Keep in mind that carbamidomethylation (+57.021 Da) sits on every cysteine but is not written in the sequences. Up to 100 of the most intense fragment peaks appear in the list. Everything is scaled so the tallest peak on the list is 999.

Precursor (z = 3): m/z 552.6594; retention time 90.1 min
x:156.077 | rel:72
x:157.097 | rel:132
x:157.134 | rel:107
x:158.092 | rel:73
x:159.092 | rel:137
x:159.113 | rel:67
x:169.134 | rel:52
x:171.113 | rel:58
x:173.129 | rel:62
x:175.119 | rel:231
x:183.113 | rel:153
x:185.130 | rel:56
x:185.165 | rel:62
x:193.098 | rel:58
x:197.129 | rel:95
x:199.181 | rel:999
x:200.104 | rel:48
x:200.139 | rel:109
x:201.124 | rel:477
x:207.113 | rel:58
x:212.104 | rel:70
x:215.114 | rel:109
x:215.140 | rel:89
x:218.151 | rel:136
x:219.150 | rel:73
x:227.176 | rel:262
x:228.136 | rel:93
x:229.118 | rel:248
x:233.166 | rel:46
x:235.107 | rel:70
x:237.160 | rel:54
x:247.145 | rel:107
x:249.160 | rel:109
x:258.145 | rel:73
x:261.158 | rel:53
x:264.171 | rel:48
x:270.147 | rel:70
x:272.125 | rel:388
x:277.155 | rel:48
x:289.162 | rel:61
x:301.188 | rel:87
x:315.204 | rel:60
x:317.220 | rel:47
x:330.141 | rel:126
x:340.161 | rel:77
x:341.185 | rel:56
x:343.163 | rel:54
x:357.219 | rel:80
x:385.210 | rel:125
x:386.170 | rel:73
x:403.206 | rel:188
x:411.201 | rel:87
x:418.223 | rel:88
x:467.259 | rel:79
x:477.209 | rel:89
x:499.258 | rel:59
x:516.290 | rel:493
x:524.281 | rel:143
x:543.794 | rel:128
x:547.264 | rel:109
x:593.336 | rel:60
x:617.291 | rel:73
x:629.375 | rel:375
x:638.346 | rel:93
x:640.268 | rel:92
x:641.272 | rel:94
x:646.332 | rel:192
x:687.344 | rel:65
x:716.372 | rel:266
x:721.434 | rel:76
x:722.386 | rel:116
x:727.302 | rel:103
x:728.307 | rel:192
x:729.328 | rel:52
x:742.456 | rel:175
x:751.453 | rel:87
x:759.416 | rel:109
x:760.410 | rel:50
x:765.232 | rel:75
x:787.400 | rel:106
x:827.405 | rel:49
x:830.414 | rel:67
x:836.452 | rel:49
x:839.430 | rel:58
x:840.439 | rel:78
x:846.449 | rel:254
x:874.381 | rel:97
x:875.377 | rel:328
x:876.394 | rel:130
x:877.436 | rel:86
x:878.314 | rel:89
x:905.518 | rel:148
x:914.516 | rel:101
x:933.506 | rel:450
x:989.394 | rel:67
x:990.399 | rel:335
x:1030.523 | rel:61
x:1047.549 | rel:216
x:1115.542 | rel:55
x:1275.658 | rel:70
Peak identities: y(1) +R at 175.119; y(2) +N at 289.162; y(3) +N at 403.206; y(4) +I at 516.290; y(5) +I at 629.375; y(6) +L at 742.456; y(7) +Y at 905.518; b(7) at 751.453; b(8) +Y at 914.516; y(1)-NH3 at 158.092; y(4)-NH3 at 499.258
Top hit: VKPNQALYLIINNR (firm)
Formula: C75H126N22O20; Precursor neutral mass: 1654.956 Da; Stretches of unproven order: V1-L7
Apparently also in the isolation window: IIGVDINPDKFEVAK, charge 3, m/z 553.31; its peaks: y(2) at 218.151; b(2) at 227.176; y(3) at 317.220; y(7) at 836.452; y(8) at 933.506; y(9) at 1047.549; y(11) at 1275.658

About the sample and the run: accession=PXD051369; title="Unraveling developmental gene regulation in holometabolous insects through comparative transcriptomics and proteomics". This sample is of Bombyx mori origin. Sample details: material: whole animal; time: egg, freshly laid (white); stage: egg. Proteins were digested with trypsin. The instrument was Orbitrap Exploris 480, and the fragmentation method was HCD.